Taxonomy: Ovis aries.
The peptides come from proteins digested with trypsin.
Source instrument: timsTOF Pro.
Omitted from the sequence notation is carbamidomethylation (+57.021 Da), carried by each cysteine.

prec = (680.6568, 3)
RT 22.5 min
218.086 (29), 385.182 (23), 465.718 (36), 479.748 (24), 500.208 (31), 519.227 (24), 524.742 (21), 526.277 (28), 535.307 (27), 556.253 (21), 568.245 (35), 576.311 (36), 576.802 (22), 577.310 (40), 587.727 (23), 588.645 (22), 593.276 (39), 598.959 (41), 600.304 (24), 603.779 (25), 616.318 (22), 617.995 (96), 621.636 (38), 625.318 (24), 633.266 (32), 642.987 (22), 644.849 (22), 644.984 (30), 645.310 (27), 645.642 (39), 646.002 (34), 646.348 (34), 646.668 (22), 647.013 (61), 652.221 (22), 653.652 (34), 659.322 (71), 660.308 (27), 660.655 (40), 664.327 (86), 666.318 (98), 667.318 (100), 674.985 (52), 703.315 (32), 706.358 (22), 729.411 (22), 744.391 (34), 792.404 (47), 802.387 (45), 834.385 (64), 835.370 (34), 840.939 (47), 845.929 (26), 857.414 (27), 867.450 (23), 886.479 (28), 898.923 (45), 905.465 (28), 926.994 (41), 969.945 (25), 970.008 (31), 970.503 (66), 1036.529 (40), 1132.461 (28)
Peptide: no reliable match